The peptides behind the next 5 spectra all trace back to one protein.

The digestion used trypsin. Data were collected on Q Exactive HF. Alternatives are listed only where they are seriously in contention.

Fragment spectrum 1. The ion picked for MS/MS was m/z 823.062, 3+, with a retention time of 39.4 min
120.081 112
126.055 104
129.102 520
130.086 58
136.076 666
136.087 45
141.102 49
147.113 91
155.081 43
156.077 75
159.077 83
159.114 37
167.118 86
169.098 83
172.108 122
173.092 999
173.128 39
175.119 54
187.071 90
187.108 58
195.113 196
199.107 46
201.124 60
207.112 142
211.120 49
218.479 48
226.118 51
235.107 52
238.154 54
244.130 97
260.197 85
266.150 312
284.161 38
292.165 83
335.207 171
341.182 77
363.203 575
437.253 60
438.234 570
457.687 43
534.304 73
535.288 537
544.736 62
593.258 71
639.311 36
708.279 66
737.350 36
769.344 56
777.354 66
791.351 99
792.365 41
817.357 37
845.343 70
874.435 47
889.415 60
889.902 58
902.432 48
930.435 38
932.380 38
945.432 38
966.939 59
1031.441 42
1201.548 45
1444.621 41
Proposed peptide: DAYKDDHSVGIENHITHPPPAPG, probability 99%
Peak assignments:
y(2)	173.092
y(3)	244.130
y(4)	341.182
y(5)	438.234
y(6)	535.288
b(2)	187.071
b(5)	593.258
b(6)	708.279
b(7)	845.343
b(8)	932.380
b(9)	1031.441
b(10)^2+	544.736
b(11)	1201.548
b(14)^2+	791.351
b(17)^2+	966.939
y(2)-18	155.081
y(3)-18	226.118
b(8)-18^2+	457.687
b(16)-18^2+	889.415
b(16)-17^2+	889.902
a(2)	159.077
internal PA-28	141.102
internal SV-28	159.114
internal PP-28	167.118
internal PA	169.098
internal SV	187.108
internal PP	195.113
internal AY-28	207.112
internal AY	235.107
internal PPA	266.150
internal YK	292.165
internal AYK	363.203
immonium Y	136.076

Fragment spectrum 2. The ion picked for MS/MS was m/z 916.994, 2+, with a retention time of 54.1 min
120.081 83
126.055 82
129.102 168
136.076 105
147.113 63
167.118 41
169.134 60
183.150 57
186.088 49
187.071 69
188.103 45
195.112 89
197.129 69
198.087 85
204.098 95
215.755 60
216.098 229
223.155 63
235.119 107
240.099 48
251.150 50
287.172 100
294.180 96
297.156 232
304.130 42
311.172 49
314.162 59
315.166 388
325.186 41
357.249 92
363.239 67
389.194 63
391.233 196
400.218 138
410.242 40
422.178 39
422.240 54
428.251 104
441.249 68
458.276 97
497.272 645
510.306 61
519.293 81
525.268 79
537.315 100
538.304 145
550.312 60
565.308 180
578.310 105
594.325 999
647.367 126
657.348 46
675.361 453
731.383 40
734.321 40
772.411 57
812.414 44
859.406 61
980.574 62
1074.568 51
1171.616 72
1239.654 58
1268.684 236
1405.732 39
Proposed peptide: NTVIHPPPVFHPPPVQG, probability 99%
Peak assignments:
y(2)	204.098
y(4)	400.218
y(5)	497.272
y(6)	594.325
y(7)	731.383
y(10)	1074.568
y(11)	1171.616
y(12)	1268.684
y(13)	1405.732
b(2)	216.098
b(3)	315.166
b(4)	428.251
b(5)	565.308
b(11)	1239.654
y(2)-18	186.088
y(2)-17	187.071
b(2)-18	198.087
b(3)-18	297.156
b(4)-18	410.242
a(2)	188.103
a(3)	287.172
a(5)	537.315
internal PP-28	167.118
internal PV-28	169.134
internal PP	195.112
internal PV	197.129
internal IH-28	223.155
internal HP	235.119
internal IH	251.150
internal PPV	294.180
internal PVQ	325.186
internal PPPV	391.233
internal PPVQ	422.240
internal PPVF	441.249
internal PPPVQ	519.293
internal PPPVF	538.304
internal PPVFH	578.310
internal PPPVFH	675.361
immonium F	120.081

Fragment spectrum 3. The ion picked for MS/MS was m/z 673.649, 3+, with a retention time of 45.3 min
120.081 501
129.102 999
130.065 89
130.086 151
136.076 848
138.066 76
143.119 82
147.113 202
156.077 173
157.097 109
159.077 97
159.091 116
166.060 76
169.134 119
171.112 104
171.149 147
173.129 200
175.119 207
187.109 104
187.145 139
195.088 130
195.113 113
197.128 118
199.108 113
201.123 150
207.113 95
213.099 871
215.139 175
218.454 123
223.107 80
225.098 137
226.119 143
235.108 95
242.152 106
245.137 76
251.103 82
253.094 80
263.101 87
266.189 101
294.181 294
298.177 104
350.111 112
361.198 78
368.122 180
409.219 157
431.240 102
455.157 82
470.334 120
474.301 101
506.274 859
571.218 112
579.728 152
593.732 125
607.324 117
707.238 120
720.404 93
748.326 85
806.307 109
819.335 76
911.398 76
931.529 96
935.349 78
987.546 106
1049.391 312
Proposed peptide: DDHSHDVENHIITPPVHG, probability 99%
Peak assignments:
y(2)	213.099
y(4)	409.219
y(5)	506.274
y(6)	607.324
y(7)	720.404
b(3)	368.122
b(4)	455.157
b(6)	707.238
b(7)	806.307
b(8)	935.349
b(9)	1049.391
b(10)^2+	593.732
y(2)-18	195.088
b(3)-18	350.111
b(13)-18^2+	748.326
internal PPV	294.181
internal PPVH	431.240

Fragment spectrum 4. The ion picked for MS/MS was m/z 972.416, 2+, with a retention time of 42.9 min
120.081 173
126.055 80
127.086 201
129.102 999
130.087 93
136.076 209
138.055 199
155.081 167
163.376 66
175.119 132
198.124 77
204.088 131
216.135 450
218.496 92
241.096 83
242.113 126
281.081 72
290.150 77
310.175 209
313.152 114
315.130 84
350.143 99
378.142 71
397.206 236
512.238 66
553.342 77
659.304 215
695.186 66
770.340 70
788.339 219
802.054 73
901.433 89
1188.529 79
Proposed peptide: GPSGNDGGNSAEIEFDSKY, probability 99%
Peak assignments:
y(2)	310.175
y(3)	397.206
y(4)	512.238
y(5)	659.304
y(6)	788.339
y(7)	901.433
y(10)	1188.529
b(2)	155.081
b(3)	242.113
y(6)-18	770.340
a(2)	127.086
immonium F	120.081
immonium Y	136.076

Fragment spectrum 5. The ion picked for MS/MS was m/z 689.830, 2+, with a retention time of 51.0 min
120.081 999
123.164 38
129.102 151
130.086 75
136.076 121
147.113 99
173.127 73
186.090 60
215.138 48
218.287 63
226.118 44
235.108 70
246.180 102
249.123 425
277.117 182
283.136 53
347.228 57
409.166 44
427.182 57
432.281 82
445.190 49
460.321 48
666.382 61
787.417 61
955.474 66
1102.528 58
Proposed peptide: FEFDSSYASVVK, probability 99%
Peak assignments:
y(1)	147.113
y(2)	246.180
y(4)	432.281
y(6)	666.382
y(9)	955.474
b(2)	277.117
y(1)-18	129.102
y(1)-17	130.086
a(2)	249.123
internal YA	235.108
immonium F	120.081
immonium Y	136.076

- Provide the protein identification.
  GPI anchored protein, putative (AFUA_4G09600, Q4WPK6, Aspergillus fumigatus).

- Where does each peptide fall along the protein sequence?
  DDHSHDVENHIITPPVHG (128-145), FEFDSSYASVVK (171-182), DAYKDDHSVGIENHITHPPPAPG (183-205), NTVIHPPPVFHPPPVQG (447-463), GPSGNDGGNSAEIEFDSKY (505-523).

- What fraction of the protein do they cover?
  The coverage comes to 89 of 980 residues, or 9%.